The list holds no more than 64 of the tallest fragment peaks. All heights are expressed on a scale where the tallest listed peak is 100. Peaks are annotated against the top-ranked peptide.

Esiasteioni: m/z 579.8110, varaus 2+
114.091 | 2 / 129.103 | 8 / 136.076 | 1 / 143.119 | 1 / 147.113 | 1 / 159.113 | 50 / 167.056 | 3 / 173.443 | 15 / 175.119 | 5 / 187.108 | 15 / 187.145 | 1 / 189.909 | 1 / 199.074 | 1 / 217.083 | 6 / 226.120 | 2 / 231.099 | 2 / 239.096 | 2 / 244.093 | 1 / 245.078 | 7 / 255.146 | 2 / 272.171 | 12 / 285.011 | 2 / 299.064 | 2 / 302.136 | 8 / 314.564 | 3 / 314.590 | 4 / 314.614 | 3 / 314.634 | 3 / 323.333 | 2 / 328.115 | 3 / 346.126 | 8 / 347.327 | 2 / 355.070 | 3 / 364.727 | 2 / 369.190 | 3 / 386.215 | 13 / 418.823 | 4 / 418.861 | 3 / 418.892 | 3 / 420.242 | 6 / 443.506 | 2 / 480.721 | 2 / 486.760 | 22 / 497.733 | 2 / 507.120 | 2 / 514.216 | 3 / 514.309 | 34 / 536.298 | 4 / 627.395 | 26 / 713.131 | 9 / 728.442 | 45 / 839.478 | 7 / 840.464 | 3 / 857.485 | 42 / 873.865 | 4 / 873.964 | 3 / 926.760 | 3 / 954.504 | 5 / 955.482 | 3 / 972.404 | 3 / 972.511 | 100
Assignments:
175.119: y1
272.171: y2
386.215: y3
514.309: y4
627.395: y5
728.442: y6
364.727: y6++
857.485: y7
972.511: y8
486.760: y8++
536.298: y9++
187.108: b2
302.136: b3
255.146: y2-NH3
369.190: y3-NH3
839.478: y7-H2O
840.464: y7-NH3
420.242: y7-H2O++
954.504: y8-H2O
955.482: y8-NH3
514.216: b5-H2O
159.113: a2
217.083: int(DE-CO)
231.099: int(ET)
245.078: int(DE)
328.115: int(DET-H2O)
346.126: int(DET)
Candidate sequences:
- SVDETIKNPR 0.99
Modified residues: none; Molecular formula: C48H83N15O18; Calculated monoisotopic mass: 1157.6041 Da; Error: +2.9 ppm; Share of listed intensity explained: 81%; Bond coverage: 9 of 9; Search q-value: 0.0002; Source protein: T-complex protein 1 subunit eta (CCT7, Q99832); Residues: 515-524; Protein's organism: Homo sapiens; Precursor neutral mass: 1157.607 Da

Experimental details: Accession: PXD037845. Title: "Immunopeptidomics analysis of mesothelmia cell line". The sample originates from Homo sapiens. HLA class I immunopeptidome of a patient-derived epithelioid mesothelioma cell line, explored to find candidate tumor antigens (cancer testis antigens, endogenous retrovirus-derived and modified peptides) for vaccines. HLA-I peptides were immunoprecipitated from one cell line and fractionated into 10 pooled RP-HPLC fractions, each analysed by LC-MS/MS. No protease was added before measurement. Mass spectrometer used: Orbitrap Fusion.